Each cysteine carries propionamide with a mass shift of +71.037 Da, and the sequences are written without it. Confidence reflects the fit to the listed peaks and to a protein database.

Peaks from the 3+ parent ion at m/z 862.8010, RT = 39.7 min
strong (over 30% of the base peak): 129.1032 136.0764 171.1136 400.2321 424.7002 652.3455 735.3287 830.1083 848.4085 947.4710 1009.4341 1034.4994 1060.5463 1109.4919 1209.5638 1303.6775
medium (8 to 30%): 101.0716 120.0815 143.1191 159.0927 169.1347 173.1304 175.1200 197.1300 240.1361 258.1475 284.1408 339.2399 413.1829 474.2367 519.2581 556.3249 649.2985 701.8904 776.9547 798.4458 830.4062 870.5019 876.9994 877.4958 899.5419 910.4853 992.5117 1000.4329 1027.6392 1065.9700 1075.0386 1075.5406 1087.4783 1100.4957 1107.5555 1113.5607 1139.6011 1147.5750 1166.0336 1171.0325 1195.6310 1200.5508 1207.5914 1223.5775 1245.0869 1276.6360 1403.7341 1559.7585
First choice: VPLKYQGLKPWEIWLSESQER - very high
PTMs: none
Molecular formula: C121H184N30O33
Calculated monoisotopic mass: 2585.3642 Da
Explained intensity: 33%
Protein: Phosphoribosylformylglycinamidine synthase subunit PurL (purL, A0A1M6J4M5)
Position in protein: 495-515
Measured neutral mass: 2585.381 Da
Residues whose order the peaks leave open: V1-P2, L3-K4, Y5-L8, P10-W11, S16-E17, S18-E20
Marked peaks: imm Q at 101.0716; imm Y at 136.0764; imm W at 159.0927; a2 at 169.1347; y1 at 175.1200; b2 at 197.1300; internal PLK at 339.2399; internal PWE at 413.1829; y4 at 519.2581; y6 at 735.3287; b13++ at 776.9547; y7-H2O at 830.4062; y7 at 848.4085; b8 at 899.5419; b9 at 1027.6392; y8 at 1034.4994; y17++ at 1075.0386; y17++ isotope at 1075.5406; y9 at 1147.5750; y19++ at 1195.6310; y10 at 1276.6360; y12 at 1559.7585

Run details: Sampled organism(s): Desulfofundulus sp. TPOSR. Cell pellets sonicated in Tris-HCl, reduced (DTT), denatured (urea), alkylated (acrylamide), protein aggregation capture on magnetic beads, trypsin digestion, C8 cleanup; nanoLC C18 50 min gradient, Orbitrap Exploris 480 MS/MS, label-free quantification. Experimental condition: strain: TPOSR (DSM 110707); genome: GCF_011393055.1; material: cells; treatment: lactate (20 mM) as electron donor; time: mid-exponential phase. Proteins were subjected to digestion with trypsin. These are HCD spectra acquired on Orbitrap Exploris 480.